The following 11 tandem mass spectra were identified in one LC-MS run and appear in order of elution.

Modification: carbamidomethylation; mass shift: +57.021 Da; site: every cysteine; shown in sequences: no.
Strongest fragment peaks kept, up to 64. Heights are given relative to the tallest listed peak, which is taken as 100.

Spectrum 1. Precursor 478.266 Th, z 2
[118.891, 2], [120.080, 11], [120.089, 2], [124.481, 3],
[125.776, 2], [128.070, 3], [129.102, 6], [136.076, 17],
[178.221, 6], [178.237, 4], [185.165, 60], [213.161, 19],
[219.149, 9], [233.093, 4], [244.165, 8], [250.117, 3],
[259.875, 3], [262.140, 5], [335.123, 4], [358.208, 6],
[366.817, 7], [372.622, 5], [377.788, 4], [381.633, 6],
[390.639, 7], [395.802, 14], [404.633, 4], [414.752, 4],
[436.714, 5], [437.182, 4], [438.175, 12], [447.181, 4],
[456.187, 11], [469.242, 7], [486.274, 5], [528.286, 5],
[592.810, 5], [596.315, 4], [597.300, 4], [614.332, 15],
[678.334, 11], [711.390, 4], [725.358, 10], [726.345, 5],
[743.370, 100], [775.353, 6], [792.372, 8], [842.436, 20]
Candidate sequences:
#1 LVEQQNPK [firm, 99%]
Modified residues: none
Ion assignments:
m/z 129.102: y1-H2O
m/z 185.165: a2
m/z 213.161: b2
m/z 244.165: y2
m/z 358.208: y3
m/z 469.242: y4-NH3
m/z 486.274: y4
m/z 597.300: y5-NH3
m/z 614.332: y5
m/z 725.358: y6-H2O
m/z 726.345: y6-NH3
m/z 743.370: y6
m/z 842.436: y7

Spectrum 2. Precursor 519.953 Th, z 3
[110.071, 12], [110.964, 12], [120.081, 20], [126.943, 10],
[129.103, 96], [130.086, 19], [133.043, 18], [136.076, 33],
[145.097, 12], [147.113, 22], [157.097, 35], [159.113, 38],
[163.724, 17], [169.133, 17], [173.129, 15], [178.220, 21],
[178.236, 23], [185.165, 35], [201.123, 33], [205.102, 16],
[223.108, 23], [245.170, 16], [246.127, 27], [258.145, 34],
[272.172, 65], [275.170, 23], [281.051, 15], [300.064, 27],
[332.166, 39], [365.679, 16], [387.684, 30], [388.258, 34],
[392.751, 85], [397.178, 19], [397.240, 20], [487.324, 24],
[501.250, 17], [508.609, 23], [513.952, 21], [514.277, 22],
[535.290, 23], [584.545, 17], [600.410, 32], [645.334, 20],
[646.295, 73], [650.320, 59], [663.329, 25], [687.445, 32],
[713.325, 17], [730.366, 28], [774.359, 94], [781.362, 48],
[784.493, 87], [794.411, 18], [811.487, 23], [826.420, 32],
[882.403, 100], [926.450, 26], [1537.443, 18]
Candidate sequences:
#1 CIRSEQPSLVIQK [firm, 99%]
Modified residues: only the fixed ones
Ion assignments:
m/z 129.103: y1-H2O
m/z 130.086: y1-NH3
m/z 133.043: a1
m/z 147.113: y1
m/z 246.127: a2
m/z 258.145: y2-NH3
m/z 275.170: y2
m/z 387.684: b6++
m/z 388.258: y3
m/z 392.751: y7++
m/z 487.324: y4
m/z 513.952: parent-H2O+++
m/z 514.277: parent-NH3+++
m/z 600.410: y5
m/z 646.295: b5
m/z 687.445: y6
m/z 774.359: b6
m/z 784.493: y7

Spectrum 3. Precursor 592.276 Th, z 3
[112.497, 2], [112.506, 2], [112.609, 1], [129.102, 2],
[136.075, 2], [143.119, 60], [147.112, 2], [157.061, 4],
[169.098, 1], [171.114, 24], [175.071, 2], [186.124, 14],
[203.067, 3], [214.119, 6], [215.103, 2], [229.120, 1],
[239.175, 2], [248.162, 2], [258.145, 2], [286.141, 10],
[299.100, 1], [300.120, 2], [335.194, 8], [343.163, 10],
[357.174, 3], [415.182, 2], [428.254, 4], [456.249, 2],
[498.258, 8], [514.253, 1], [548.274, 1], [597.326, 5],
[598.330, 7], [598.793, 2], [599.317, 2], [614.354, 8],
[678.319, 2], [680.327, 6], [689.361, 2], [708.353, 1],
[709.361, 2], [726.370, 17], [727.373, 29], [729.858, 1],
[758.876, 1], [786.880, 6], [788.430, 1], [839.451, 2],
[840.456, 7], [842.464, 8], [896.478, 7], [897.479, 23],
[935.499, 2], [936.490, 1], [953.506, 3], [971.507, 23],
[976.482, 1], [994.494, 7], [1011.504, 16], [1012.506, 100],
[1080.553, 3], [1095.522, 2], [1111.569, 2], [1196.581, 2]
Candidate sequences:
#1 SDGGVYTCFVENNKGK [good, 90%]
Modified residues: only the fixed ones
Ion assignments:
m/z 129.102: y1-H2O
m/z 136.075: Imm-Y
m/z 147.112: y1
m/z 175.071: a2
m/z 186.124: y2-H2O
m/z 203.067: b2
m/z 299.100: b4-H2O
m/z 548.274: y9++
m/z 598.793: y10++
m/z 680.327: y11++
m/z 689.361: y6
m/z 729.858: y12++
m/z 786.880: y14++
m/z 788.430: y7
m/z 935.499: y8
m/z 1095.522: y9
m/z 1196.581: y10
Likely co-fragmented peptide: AVDGIEVYSTK [z=2] - b2 171.114, y2 248.162, b3 286.141, y3 335.194, b4 343.163, b5 456.249, y4 498.258, y5 597.326, y6 726.370, y7 839.451, y8 896.478, y9 1011.504

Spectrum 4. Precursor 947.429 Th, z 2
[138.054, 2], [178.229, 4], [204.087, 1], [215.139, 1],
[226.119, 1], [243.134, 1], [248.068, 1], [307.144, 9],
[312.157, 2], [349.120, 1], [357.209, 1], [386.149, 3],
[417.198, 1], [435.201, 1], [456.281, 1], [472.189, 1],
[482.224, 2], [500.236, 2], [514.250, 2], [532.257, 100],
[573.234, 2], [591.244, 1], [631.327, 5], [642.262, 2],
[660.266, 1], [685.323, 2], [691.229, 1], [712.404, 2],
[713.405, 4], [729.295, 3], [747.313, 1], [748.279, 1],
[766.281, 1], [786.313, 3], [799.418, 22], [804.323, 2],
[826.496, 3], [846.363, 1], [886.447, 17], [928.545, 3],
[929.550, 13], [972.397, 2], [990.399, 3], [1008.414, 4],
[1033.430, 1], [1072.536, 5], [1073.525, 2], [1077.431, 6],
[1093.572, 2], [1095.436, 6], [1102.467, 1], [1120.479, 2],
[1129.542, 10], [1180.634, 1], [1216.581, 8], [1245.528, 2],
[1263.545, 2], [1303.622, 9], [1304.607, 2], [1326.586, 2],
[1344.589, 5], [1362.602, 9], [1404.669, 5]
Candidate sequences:
#1 ELSCTSSGWSPAVPQCK [firm, 99%]
Modified residues: only the fixed ones
Ion assignments:
m/z 215.139: a2
m/z 226.119: internal PQ
m/z 243.134: b2
m/z 307.144: y2
m/z 312.157: b3-H2O
m/z 349.120: internal SCT
m/z 386.149: internal PQC
m/z 435.201: y3
m/z 472.189: b4-H2O
m/z 532.257: y4
m/z 573.234: b5-H2O
m/z 591.244: b5
m/z 631.327: y5
m/z 660.266: b6-H2O
m/z 685.323: y6-NH3
m/z 747.313: b7-H2O
m/z 799.418: y7
m/z 804.323: b8-H2O
m/z 886.447: y8
m/z 990.399: b9-H2O
m/z 1008.414: b9
m/z 1072.536: y9
m/z 1077.431: b10-H2O
m/z 1095.436: b10
m/z 1129.542: y10
m/z 1216.581: y11
m/z 1245.528: b12-H2O
m/z 1263.545: b12
m/z 1303.622: y12
m/z 1344.589: b13-H2O
m/z 1362.602: b13
m/z 1404.669: y13

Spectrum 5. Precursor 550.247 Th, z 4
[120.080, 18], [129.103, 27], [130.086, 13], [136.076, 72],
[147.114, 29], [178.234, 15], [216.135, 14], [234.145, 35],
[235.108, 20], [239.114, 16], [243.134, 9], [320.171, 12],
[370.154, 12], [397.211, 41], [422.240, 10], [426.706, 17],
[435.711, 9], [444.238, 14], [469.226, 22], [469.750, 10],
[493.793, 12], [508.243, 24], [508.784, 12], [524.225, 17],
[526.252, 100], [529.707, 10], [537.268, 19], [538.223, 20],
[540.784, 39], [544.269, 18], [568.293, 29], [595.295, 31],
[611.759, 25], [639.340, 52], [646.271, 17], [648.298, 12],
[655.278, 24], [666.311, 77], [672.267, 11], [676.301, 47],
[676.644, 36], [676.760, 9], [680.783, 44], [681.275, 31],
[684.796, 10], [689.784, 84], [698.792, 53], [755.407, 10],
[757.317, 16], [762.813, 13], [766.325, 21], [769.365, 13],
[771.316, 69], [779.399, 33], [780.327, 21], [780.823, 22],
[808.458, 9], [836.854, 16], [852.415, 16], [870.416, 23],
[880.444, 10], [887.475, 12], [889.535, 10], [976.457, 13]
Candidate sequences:
#1 GNSRFECSHFSSYLEYSK [firm, 99%]
Modified residues: only the fixed ones
Ion assignments:
m/z 120.080: Imm-F
m/z 129.103: y1-H2O
m/z 130.086: y1-NH3
m/z 136.076: Imm-Y
m/z 147.114: y1
m/z 216.135: y2-H2O
m/z 234.145: y2
m/z 235.108: internal FS
m/z 243.134: internal LE
m/z 320.171: y5++
m/z 397.211: y3
m/z 508.243: y4-H2O
m/z 526.252: y4
m/z 529.707: b9-NH3++
m/z 538.223: b9++
m/z 544.269: b5-H2O
m/z 611.759: b10++
m/z 639.340: y5
m/z 646.271: b11-H2O++
m/z 655.278: b11++
m/z 676.301: y16+++
m/z 689.784: b12-H2O++
m/z 698.792: b12++
m/z 771.316: b13-H2O++
m/z 780.327: b13++
m/z 780.823: b13++ isotope
m/z 836.854: b14++
m/z 976.457: y8

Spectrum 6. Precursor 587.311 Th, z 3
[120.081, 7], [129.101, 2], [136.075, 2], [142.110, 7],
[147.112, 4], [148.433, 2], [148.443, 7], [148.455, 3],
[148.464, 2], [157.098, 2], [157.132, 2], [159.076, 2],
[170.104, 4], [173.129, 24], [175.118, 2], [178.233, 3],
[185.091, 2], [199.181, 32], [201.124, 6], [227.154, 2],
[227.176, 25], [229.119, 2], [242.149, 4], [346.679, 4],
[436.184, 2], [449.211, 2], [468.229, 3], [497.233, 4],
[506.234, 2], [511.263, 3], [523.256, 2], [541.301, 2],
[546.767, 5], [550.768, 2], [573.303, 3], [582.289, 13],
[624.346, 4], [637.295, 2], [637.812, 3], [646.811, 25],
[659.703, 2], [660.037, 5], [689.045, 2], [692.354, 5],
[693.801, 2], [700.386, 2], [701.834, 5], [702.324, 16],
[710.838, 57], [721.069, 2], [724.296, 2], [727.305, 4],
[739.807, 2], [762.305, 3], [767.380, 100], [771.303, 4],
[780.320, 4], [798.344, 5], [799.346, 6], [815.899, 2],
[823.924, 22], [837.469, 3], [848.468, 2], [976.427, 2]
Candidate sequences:
#1 LLIQEAVWDETMRR [firm, 99%]
Modified residues: none
Ion assignments:
m/z 175.118: y1
m/z 199.181: a2
m/z 227.176: b2
m/z 242.149: internal IQ
m/z 346.679: y5++
m/z 497.233: y7++
m/z 546.767: y8++
m/z 582.289: y9++
m/z 637.812: y10-H2O++
m/z 646.811: y10++
m/z 692.354: y5
m/z 701.834: y11-H2O++
m/z 702.324: y11-NH3++
m/z 710.838: y11++
m/z 767.380: y12++
m/z 823.924: y13++
m/z 976.427: y7-NH3

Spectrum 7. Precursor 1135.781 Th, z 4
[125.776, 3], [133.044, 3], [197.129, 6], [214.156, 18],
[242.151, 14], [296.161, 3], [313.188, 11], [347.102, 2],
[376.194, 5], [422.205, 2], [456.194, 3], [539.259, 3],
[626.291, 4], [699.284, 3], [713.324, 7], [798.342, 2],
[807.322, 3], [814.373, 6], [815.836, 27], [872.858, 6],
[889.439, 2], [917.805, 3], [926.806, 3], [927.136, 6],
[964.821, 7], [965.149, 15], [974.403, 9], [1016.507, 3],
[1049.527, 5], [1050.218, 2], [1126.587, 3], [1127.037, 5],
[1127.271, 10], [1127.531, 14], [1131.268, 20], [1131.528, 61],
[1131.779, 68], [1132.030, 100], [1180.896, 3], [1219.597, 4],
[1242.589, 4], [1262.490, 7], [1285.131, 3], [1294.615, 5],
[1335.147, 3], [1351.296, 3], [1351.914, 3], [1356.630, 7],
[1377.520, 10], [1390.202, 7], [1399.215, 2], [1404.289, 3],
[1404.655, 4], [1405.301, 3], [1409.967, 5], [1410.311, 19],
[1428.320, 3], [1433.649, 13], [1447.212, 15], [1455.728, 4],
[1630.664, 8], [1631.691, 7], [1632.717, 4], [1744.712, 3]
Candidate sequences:
#1 QLACGEGVADLIIGHLCIRHEENPINPGVDQCCTSSYSNR [good, 90%]
Modified residues: only the fixed ones
Ion assignments:
m/z 133.044: Imm-C(cam)
m/z 214.156: a2
m/z 242.151: b2
m/z 296.161: b3-NH3
m/z 313.188: b3
m/z 347.102: internal CGE
m/z 376.194: y3
m/z 456.194: b4-NH3
m/z 539.259: y4
m/z 626.291: y5
m/z 699.284: b7-NH3
m/z 713.324: y6
m/z 798.342: b8-NH3
m/z 807.322: y14-NH3++
m/z 814.373: y7
m/z 815.836: y14++
m/z 872.858: y15++
m/z 974.403: y8
m/z 1131.528: parent-NH3++++
m/z 1131.779: parent-NH3++++ isotope
m/z 1132.030: parent-NH3++++ 2nd isotope
m/z 1242.589: y32+++
m/z 1262.490: y10
m/z 1285.131: b23-NH3++
m/z 1294.615: y34+++
m/z 1356.630: y36+++
m/z 1377.520: y11
m/z 1390.202: b25-NH3++
m/z 1409.967: y37+++
m/z 1410.311: y37+++ isotope
m/z 1433.649: y38+++
m/z 1447.212: b26-NH3++
m/z 1455.728: b26++
m/z 1630.664: y14
m/z 1744.712: y15

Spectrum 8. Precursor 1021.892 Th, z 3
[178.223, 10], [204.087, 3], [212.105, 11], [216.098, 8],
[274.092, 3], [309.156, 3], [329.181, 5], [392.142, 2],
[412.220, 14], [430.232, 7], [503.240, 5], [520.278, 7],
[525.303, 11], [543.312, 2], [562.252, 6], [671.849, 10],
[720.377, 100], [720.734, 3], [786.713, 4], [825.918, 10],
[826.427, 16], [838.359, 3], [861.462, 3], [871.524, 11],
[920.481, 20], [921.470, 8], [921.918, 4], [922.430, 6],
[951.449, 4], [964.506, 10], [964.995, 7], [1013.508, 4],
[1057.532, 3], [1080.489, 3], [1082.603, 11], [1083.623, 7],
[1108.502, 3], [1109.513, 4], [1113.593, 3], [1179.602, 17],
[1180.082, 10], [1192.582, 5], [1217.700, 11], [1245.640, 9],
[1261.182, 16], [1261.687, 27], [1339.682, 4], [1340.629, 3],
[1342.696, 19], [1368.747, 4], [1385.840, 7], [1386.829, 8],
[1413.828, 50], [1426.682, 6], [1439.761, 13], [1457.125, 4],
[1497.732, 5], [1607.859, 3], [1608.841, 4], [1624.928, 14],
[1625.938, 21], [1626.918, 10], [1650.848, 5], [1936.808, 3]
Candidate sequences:
#1 SQLTIPGPRPAVPVPNPPPIDPASLEEFK [good, 90%]
Modified residues: none
Ion assignments:
m/z 212.105: internal PN
m/z 216.098: b2
m/z 309.156: internal PNP
m/z 329.181: b3
m/z 412.220: y7++
m/z 430.232: b4
m/z 520.278: internal PPPID
m/z 525.303: b5-H2O
m/z 543.312: b5
m/z 671.849: y12++
m/z 720.377: y13++
m/z 825.918: y15++
m/z 920.481: y8
m/z 964.506: y18-H2O++
m/z 964.995: y18-NH3++
m/z 1217.700: b12
m/z 1245.640: y11
m/z 1261.182: y24++
m/z 1261.687: y24++ isotope
m/z 1342.696: y12
m/z 1385.840: a14
m/z 1413.828: b14
m/z 1439.761: y13
m/z 1624.928: b16
m/z 1625.938: b16 isotope
m/z 1650.848: y15
Likely co-fragmented peptide: GTTGTQASFLQLFEGDDQK [z=2] - y5 562.252, y7 838.359, y8 951.449, y10 1192.582, y12 1426.682, y13 1497.732

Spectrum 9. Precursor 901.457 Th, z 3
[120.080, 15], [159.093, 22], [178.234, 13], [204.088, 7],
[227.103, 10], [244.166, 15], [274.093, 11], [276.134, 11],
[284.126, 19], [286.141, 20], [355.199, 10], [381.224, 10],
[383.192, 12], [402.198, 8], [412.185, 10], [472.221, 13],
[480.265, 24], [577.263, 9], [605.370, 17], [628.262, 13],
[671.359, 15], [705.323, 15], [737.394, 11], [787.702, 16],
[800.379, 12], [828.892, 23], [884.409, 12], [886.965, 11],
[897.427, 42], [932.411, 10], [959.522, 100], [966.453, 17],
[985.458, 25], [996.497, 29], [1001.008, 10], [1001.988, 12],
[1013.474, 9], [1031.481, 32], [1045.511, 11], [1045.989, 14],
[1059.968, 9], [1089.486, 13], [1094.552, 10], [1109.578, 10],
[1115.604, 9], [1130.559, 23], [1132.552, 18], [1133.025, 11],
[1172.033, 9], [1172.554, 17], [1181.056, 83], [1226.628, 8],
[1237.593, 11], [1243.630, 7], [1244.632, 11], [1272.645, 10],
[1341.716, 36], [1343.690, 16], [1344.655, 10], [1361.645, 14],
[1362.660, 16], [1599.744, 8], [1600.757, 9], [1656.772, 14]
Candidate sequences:
#1 GAGPESEPFIFQTPEGVPEQPTFLK [good, 90%]
Modified residues: none
Ion assignments:
m/z 120.080: Imm-F
m/z 284.126: internal GPE
m/z 286.141: internal EGV
m/z 383.192: internal PEGV
m/z 412.185: b5
m/z 480.265: y8++
m/z 605.370: y5
m/z 628.262: b7
m/z 671.359: y12++
m/z 959.522: y8
m/z 985.458: b10
m/z 1115.604: y10
m/z 1132.552: b11
m/z 1226.628: y11-H2O
m/z 1341.716: y12
m/z 1361.645: b13
m/z 1362.660: b13 isotope

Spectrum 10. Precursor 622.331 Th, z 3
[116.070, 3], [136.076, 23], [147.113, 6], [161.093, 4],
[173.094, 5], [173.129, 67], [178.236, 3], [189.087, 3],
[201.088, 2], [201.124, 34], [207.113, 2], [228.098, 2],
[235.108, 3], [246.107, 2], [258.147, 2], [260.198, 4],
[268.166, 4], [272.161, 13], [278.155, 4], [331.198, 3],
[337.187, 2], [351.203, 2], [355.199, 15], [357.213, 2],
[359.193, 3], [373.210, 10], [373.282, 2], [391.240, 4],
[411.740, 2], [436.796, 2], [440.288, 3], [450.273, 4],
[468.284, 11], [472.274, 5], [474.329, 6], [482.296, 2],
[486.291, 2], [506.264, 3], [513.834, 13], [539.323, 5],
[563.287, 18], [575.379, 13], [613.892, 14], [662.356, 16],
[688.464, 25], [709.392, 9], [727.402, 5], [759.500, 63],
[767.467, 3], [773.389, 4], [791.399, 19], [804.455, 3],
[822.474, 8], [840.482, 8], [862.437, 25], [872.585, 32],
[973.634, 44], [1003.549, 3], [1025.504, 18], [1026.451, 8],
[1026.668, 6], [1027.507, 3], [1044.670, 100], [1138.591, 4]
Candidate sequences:
#1 TSGLLGPTLYAEVGDIMK [firm, 99%]
Modified residues: none
Ion assignments:
m/z 136.076: Imm-Y
m/z 147.113: y1
m/z 161.093: a2
m/z 189.087: b2
m/z 228.098: b3-H2O
m/z 246.107: b3
m/z 258.147: internal SGL
m/z 268.166: internal LGP
m/z 278.155: y2
m/z 331.198: a4
m/z 359.193: b4
m/z 391.240: y3
m/z 472.274: b5
m/z 506.264: y4
m/z 563.287: y5
m/z 662.356: y6
m/z 709.392: b8-H2O
m/z 727.402: b8
m/z 773.389: y7-H2O
m/z 791.399: y7
m/z 822.474: b9-H2O
m/z 840.482: b9
m/z 862.437: y8
m/z 1003.549: b10
m/z 1025.504: y9
m/z 1138.591: y10
Likely co-fragmented peptide: SIATLAITTLLK [z=2] - b2 201.124, y2 260.198, b3 272.161, b4 373.210, y3 373.282, y4 474.329, b5 486.291, y5 575.379, y6 688.464, y7 759.500, y8 872.585, y9 973.634, y10 1044.670

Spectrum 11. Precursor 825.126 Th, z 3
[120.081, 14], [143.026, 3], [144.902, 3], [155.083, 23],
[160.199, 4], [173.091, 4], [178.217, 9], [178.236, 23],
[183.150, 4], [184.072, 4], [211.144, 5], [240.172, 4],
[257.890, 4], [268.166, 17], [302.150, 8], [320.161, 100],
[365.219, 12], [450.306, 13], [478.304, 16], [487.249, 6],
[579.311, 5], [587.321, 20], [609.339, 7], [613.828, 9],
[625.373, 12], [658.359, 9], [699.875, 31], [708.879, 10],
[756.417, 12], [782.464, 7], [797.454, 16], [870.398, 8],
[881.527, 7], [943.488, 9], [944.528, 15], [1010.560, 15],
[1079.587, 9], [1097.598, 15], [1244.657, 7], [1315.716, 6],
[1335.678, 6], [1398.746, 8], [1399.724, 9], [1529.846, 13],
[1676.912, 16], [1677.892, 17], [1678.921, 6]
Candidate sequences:
#1 AVAALRAEVESFATLFPLPGLPGF [good, 90%]
Modified residues: none
Ion assignments:
m/z 120.081: Imm-F
m/z 155.083: internal PG
m/z 173.091: internal AT
m/z 183.150: internal PL-CO
m/z 211.144: internal PL
m/z 268.166: internal LPG
m/z 302.150: y3-H2O
m/z 320.161: y3
m/z 365.219: internal PLPG
m/z 478.304: internal PLPGL
m/z 587.321: y6
m/z 613.828: b12-H2O++
m/z 658.359: b13++
m/z 699.875: b14-H2O++
m/z 708.879: b14++
m/z 756.417: b15-H2O++
m/z 782.464: b8
m/z 797.454: y8
m/z 881.527: b9
m/z 944.528: y9
m/z 1010.560: b10
m/z 1079.587: b11-H2O
m/z 1097.598: b11
m/z 1244.657: b12
m/z 1315.716: b13
m/z 1398.746: b14-H2O
m/z 1399.724: b14-NH3
m/z 1529.846: b15
m/z 1676.912: b16

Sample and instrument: The enzyme used for digestion was trypsin. Mass spectrometer Orbitrap Fusion Lumos, fragmentation HCD.